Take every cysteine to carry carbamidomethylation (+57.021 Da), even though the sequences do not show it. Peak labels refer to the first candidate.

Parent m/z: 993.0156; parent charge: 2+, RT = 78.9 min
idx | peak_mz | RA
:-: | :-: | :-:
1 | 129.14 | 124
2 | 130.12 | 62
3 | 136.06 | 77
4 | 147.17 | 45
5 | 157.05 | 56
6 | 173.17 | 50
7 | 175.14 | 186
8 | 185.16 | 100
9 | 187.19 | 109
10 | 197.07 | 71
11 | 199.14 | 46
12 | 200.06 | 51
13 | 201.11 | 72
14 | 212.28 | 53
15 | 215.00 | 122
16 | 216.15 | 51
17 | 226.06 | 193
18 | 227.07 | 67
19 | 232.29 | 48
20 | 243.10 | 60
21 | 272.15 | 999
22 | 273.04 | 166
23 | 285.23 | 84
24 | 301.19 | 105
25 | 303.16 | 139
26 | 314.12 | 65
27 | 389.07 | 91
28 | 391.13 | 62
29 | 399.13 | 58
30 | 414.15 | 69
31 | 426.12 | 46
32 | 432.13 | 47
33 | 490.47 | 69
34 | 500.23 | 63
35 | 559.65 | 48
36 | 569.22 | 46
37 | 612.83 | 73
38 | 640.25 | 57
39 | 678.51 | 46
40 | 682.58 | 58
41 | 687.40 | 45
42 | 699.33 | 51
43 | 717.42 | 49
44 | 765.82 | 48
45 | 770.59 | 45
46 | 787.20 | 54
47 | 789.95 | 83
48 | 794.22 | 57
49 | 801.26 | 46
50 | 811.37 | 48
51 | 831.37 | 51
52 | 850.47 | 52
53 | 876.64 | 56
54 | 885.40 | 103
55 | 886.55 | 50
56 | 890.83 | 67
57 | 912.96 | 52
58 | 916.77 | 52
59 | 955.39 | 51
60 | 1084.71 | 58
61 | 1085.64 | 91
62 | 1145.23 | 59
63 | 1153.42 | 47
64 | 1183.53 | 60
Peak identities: 175.14 -> y_1+, 272.15 -> y_2+, 500.23 -> y_4+, 885.40 -> y_8+, 1183.53 -> y_11+, 850.47 -> y_15++, 215.00 -> b_2+, 414.15 -> b_4+, 157.05 -> y_1-H2O+, 811.37 -> y_7-NH3+, 197.07 -> b_2-H2O+, 187.19 -> a_2+, 136.06 -> Imm-Y, 886.55 -> y_8+ isotope
Hits:
#1 LTAQPQYVQAGAAWIDPR: secure, 99%
Modifications: none; Chemical formula: C90H137N25O26; Calculated mass: 1984.0167 Da; Precursor mass error: -0.0 ppm; Intensity explained: 38%

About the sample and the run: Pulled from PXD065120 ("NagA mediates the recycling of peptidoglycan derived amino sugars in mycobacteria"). Material from Mycolicibacterium smegmatis was analysed. Conditions of this sample: material: whole cells; medium: Middlebrook 7H9; time: mid-exponential phase (OD600 0.8); genotype: nagA deletion mutant. Proteins were cut into peptides with trypsin. Data acquired on Orbitrap Fusion. Fragment m/z values are accurate only to about 0.5.